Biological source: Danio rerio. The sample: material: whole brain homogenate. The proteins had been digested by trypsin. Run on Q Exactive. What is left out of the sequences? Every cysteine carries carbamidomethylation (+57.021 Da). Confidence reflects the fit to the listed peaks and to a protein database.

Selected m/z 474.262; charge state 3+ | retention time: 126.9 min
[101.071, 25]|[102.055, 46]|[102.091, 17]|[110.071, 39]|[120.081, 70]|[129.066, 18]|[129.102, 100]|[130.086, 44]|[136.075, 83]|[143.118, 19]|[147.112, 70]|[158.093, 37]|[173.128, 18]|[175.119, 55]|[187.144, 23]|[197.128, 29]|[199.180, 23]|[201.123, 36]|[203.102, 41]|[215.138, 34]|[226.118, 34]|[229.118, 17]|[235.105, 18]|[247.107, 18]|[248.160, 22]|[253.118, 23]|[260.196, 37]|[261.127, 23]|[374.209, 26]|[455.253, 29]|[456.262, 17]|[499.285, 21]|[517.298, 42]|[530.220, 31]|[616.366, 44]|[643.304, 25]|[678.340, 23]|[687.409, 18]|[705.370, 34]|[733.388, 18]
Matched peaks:
147.11 → y1 +K
260.20 → y2 +L
517.30 → y4 +EQ
616.37 → y5 +V
687.41 → y6 +A
129.10 → y1-H2O
130.09 → y1-NH3
499.29 → y4-H2O
101.07 → Q immonium
102.06 → E immonium
136.08 → Y immonium
Proposed peptide: IKEYEAAVEQLK
Assignment confidence: 90%
Close rivals: none in contention
Modifications: none
Elemental formula: C64H105N15O21
Monoisotopic mass: 1419.7609 Da
Bonds covered: 5 of 11
Species: Danio rerio
Observed mass: 1419.764 Da